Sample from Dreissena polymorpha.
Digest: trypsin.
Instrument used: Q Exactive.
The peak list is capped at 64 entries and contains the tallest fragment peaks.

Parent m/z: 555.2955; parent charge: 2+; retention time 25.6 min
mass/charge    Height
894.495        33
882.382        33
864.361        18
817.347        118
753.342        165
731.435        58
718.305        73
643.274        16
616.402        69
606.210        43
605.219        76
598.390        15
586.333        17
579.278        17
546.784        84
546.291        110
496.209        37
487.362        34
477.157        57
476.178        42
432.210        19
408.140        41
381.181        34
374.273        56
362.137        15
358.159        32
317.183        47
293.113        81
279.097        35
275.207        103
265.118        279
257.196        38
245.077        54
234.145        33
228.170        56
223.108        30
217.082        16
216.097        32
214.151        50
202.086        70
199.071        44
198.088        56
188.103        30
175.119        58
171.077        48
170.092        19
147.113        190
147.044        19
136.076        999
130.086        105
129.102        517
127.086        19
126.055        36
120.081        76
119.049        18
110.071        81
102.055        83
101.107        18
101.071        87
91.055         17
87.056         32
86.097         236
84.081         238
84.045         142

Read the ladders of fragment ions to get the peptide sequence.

Precursor neutral mass is 1108.576 Da (m/z 555.2955, charge state 2+).

y series (read from the C-terminus; start 19.018, water plus a proton):
y1 147.113: +128.095 = K
y2 275.207: +128.094 = K
y3 374.273: +99.066 = V
y4 487.362: +113.089 = L/I
y5 616.402: +129.040 = E
y6 731.435: +115.033 = D
y7 894.495: +163.060 = Y
Gap between the last y ion and the whole peptide (MH+): 215.09 = possibly N + T, or Q + S

Together the steps give <215.09>YDELVKK, with each open stretch written as its mass. Leu and Ile weigh the same, so both are written L.

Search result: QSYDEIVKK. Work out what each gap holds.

The gap of 215.09 is QS, calculated 215.091.
Total: 1108.576 Da calculated, 1108.576 Da from the precursor.

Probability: 0.99
Peak assignments:
84.045  imm E-H2O
84.081  imm K-NH3
86.097  imm L/I
101.071  a1+
101.107  imm K
102.055  imm E
129.102  y1-H2O+
130.086  y1-NH3+
136.076  imm Y
147.113  y1+
188.103  a2+
198.088  b2-H2O+
199.071  b2-NH3+
216.097  b2+
217.082  internal DE-CO
228.170  internal VK
245.077  internal DE
257.196  y2-H2O+
275.207  y2+
279.097  internal YD
358.159  internal DEI
362.137  b3-NH3+
374.273  y3+
408.140  internal YDE
476.178  b4-H2O+
477.157  b4-NH3+
487.362  y4+
546.291  parent-H2O++
546.784  parent-NH3++
598.390  y5-H2O+
605.219  b5-H2O+
606.210  b5-NH3+
616.402  y5+
718.305  b6-H2O+
731.435  y6+
894.495  y7+